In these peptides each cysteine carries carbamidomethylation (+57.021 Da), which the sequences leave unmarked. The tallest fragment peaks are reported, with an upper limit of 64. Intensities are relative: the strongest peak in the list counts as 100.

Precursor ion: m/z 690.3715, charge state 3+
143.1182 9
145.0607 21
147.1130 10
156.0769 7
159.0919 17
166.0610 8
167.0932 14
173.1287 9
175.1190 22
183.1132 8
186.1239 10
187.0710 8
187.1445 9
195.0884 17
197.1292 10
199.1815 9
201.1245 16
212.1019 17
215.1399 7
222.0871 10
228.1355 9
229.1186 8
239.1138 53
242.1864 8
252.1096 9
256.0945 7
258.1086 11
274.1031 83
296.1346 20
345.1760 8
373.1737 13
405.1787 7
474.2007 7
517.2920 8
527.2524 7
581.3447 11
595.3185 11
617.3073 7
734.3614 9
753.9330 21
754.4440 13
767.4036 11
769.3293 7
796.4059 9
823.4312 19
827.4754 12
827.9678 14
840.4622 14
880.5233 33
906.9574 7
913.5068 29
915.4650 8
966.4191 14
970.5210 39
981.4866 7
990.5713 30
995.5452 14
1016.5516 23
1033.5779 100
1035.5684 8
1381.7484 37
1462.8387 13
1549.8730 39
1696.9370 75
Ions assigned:
mz,ion
145.0607,b2
175.1190,y1
187.0710,GE internal
187.1445,TL-CO internal
197.1292,TL-H2O internal
201.1245,EV-CO internal
215.1399,TL internal
229.1186,EV internal
242.1864,LK internal
256.0945,b3-H2O
274.1031,b3
345.1760,a4
373.1737,b4
517.2920,y9²⁺
581.3447,y10²⁺
595.3185,y5
840.4622,y15-NH3²⁺
1016.5516,y9-NH3
1033.5779,y9
1462.8387,y13
1549.8730,y14
1696.9370,y15
Rank 1: SGEVFSSTLKPIGK(carb)SVSFR [85%]; anything else [15%]
Elemental formula: C92H149N25O29; Calculated mass: 2068.0953 Da; Precursor mass error: -1.3 ppm; Intensity explained: 46%; Bonds covered: 9 of 18; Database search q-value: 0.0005; Taxon: Pseudomonas aeruginosa; Neutral mass: 2068.093 Da; Order taken from the database: S1-G2, S7-L9, P11-K14, S15-F18

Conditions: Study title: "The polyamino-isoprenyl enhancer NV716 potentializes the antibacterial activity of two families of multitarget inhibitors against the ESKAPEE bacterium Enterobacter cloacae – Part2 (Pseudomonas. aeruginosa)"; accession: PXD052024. The sample was prepared from Pseudomonas aeruginosa BWHPSA046. The sample: strain: PAO1; material: total cell lysate; extract: streptavidin enrichment of desthiobiotin-clicked proteins. The digesting enzyme was trypsin. The data come from Q Exactive Plus. Fragments with a clear isotope pattern were recalculated as singly charged ions.